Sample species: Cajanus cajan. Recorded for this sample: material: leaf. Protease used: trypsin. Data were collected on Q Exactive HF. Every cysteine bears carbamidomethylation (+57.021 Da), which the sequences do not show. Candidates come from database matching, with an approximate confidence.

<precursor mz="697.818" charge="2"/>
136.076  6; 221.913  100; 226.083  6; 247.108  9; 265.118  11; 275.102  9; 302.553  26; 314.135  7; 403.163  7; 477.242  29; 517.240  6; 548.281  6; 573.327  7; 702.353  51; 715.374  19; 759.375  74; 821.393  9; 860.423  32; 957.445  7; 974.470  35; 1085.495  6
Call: EYQNTGPGAGTSGR
ID confidence: probable, 90%
Next best: n/a
PTMs: none
Cleavages seen: 6 of 13
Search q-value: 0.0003
Organism: Cajanus cajan
Stretches of unproven order: E1-Q3, P7-G8, G10-R14
Annotated peaks:
759.375,y9
702.353,y8
974.470,y11
860.423,y10
477.242,y5
265.118,a2
275.102,b2-H2O
957.445,y11-NH3
403.163,b3-H2O
1085.495,y12-NH3
548.281,y6
136.076,imm Y